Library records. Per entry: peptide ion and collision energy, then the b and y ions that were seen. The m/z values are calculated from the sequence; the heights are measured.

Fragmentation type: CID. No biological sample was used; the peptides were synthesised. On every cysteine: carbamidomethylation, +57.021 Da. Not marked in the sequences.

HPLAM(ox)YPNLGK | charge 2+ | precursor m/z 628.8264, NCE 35
204.1343, 25 y2
235.1190, 259 b2
317.2183, 22 y3
348.2030, 17 b3
365.1731, 2 b6(2+)
413.6995, 1 b7(2+)
419.2401, 16 b4
419.7100, 1 y7(2+)
431.2613, 2 y4
455.2286, 1 y8(2+)
511.7706, 11 y9(2+)
527.2629, 9 b9(2+)
528.3140, 103 y5
555.7737, 4 b10(2+)
560.2970, 999 y10(2+)
566.2755, 8 b5
691.3774, 29 y6
729.3389, 30 b6
826.3916, 3 b7
838.4128, 38 y7
909.4499, 136 y8
940.4346, 32 b8
1022.5339, 476 y9
1053.5186, 64 b9
1110.5400, 38 b10
1119.5867, 117 y10

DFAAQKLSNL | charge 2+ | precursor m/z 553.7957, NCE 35
246.1448, 57 y2
263.1026, 74 b2
331.1689, 8 b6(2+)
333.1768, 35 y3
334.1397, 48 b3
387.2294, 36 y7(2+)
405.1768, 78 b4
431.2269, 123 b8(2+)
446.2609, 181 y4
488.2484, 999 b9(2+)
496.2822, 717 y9(2+)
533.2354, 112 b5
574.3559, 56 y5
661.3304, 49 b6
702.4145, 91 y6
773.4516, 62 y7
774.4145, 98 b7
844.4887, 113 y8
861.4465, 172 b8
975.4894, 205 b9
991.5571, 1 y9

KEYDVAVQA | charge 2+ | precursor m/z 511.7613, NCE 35
218.1135, 327 y2
258.1448, 6 b2
317.1819, 107 y3
318.1554, 10 b5(2+)
353.6740, 44 b6(2+)
388.2191, 236 y4
403.2082, 999 b7(2+)
421.2082, 29 b3
467.2375, 615 b8(2+)
487.2875, 25 y5
536.2351, 35 b4
602.3144, 14 y6
635.3035, 419 b5
706.3406, 478 b6
765.3777, 11 y7
805.4091, 839 b7
894.4203, 6 y8
933.4677, 34 b8

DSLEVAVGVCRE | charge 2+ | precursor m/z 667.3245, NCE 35
203.0663, 5 b2
304.1616, 60 y2
316.1503, 31 b3
360.1789, 7 y6(2+)
445.1929, 88 b4
445.2317, 88 y8(2+)
464.1922, 393 y3
544.2613, 234 b5
563.2606, 219 y4
566.2950, 103 y10(2+)
593.7979, 434 b11(2+)
609.8110, 120 y11(2+)
615.2985, 329 b6
620.2820, 999 y5
714.3668, 634 b7
719.3505, 331 y6
771.3883, 250 b8
790.3876, 369 y7
870.4567, 341 b9
889.4560, 205 y8
1018.4986, 71 y9
1030.4874, 67 b10
1131.5826, 5 y10
1186.5885, 79 b11

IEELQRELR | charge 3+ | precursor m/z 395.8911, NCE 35
175.1190, 2 y1
243.1339, 108 b2
287.1770, 10 y4(2+)
288.2030, 8 y2
351.2063, 17 y5(2+)
372.1765, 11 b3
385.2138, 6 b6(2+)
407.7483, 51 y6(2+)
417.2456, 6 y3
449.7351, 3 b7(2+)
472.2696, 999 y7(2+)
485.2606, 2 b4
506.2771, 1 b8(2+)
536.7909, 526 y8(2+)
613.3192, 1 b5
769.4203, 1 b6
898.4629, 1 b7

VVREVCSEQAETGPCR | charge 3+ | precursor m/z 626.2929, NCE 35
175.1190, 1 y1
199.1441, 5 b2
216.6048, 21 y3(2+)
242.6475, 2 b4(2+)
245.1156, 9 y4(2+)
295.6394, 46 y5(2+)
335.1496, 17 y2
355.2452, 38 b3
360.1607, 21 y6(2+)
372.1971, 23 b6(2+)
395.6793, 35 y7(2+)
415.7131, 12 b7(2+)
432.2024, 497 y3
459.7085, 103 y8(2+)
480.2344, 214 b8(2+)
484.2878, 22 b4
489.2238, 896 y4
524.2299, 23 y9(2+)
544.2637, 517 b9(2+)
567.7458, 60 y10(2+)
579.7822, 702 b10(2+)
583.3562, 131 b5
590.2715, 735 y5
644.3035, 502 b11(2+)
647.7612, 70 y11(2+)
694.8274, 999 b12(2+)
697.2953, 9 y12(2+)
719.3141, 404 y6
723.3381, 501 b13(2+)
743.3868, 131 b6
790.3512, 284 y7
830.4189, 63 b7
839.8672, 58 y14(2+)
851.8798, 157 b15(2+)
889.4014, 14 y15(2+)
918.4098, 97 y8
959.4615, 163 b8
1047.4524, 7 y9
1087.5200, 80 b9
1134.4844, 13 y10
1158.5571, 57 b10
1287.5997, 16 b11
1445.6689, 3 b13